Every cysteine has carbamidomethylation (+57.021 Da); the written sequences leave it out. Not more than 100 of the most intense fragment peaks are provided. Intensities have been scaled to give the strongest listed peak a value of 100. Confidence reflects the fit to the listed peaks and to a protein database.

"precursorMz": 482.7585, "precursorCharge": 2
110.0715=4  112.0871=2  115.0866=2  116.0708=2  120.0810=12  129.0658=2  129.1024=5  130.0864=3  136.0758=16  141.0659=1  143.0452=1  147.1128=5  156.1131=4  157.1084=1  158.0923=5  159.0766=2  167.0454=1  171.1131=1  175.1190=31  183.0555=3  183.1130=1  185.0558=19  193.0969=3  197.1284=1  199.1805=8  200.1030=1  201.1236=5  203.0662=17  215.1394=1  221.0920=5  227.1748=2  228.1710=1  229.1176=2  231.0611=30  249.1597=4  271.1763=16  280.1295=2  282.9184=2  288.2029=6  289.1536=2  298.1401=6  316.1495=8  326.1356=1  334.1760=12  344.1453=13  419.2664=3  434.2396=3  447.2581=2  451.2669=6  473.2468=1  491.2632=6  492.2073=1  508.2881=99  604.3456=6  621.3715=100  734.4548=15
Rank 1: DDILGYIR
Est. probability: 99%
Formula: C43H69N11O14
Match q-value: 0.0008
Observed mass: 963.502 Da
Order not fixed by the main ion series: none
Marked peaks:
175.1190 → y1
288.2029 → y2
451.2669 → y3
508.2881 → y4
621.3715 → y5
734.4548 → y6
231.0611 → b2
344.1453 → b3
157.1084 → y1-H2O
158.0923 → y1-NH3
271.1763 → y2-NH3
434.2396 → y3-NH3
491.2632 → y4-NH3
604.3456 → y5-NH3
326.1356 → b3-H2O
203.0662 → a2
316.1495 → a3
171.1131 → LG internal
193.0969 → GY-CO internal
199.1805 → IL-CO internal
201.1236 → DI-CO internal
221.0920 → GY internal
227.1748 → IL internal
229.1176 → DI internal
334.1760 → LGY internal
447.2581 → ILGY internal
112.0871 → R-NH3 immonium
136.0758 → Y immonium

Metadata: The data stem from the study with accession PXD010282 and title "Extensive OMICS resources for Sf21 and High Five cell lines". The study covers Spodoptera frugiperda and Trichoplusia ni. Proteolysis: trypsin. The peak lists were processed by MaxQuant, which moves fragments of known charge to their 1+ m/z.